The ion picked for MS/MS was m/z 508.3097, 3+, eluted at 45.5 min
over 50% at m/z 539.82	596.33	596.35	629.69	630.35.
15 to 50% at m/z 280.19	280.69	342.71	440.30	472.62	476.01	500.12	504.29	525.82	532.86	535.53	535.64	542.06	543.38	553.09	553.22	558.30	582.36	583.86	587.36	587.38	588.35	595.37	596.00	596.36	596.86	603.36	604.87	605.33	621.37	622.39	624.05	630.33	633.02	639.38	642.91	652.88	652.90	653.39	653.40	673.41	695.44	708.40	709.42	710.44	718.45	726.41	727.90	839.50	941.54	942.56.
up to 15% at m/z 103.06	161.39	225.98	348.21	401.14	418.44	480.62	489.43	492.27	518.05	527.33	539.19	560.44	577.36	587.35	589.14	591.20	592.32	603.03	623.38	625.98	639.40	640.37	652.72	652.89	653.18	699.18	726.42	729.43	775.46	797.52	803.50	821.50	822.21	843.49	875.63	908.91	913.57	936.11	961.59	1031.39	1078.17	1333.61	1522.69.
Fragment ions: 342.71 b6++, 440.30 b4, 539.82 b10++, 582.36 y5, 587.35 b11-H2O++, 587.36 b5, 596.36 b11++, 596.86 b11++ isotope, 621.37 y6-H2O, 639.38 y6, 652.89 b12++, 708.40 y7-H2O, 726.41 y7, 821.50 y8-H2O, 839.50 y8, 941.54 b9
Proposed peptides: {"AVRLFPLSGHLLLS": "99%"}
PTMs: none; Elemental formula: C72H119N19O17; Monoisotopic mass: 1521.9031 Da; Cleavages seen: 9 of 13; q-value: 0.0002; Taxon: Mus musculus; Measured neutral mass: 1521.907 Da; Order not fixed by the main ion series: A1-L4, L13-S14

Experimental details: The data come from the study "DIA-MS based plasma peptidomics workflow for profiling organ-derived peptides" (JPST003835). The origin of the sample is Mus musculus. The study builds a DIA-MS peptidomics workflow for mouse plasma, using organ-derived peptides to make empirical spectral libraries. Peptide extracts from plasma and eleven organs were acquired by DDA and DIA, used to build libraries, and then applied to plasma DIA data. Recorded for this sample: material: liver; extract: endogenous peptide extract. The peptides were analyzed without enzymatic digestion. The instrument was timsTOF HT.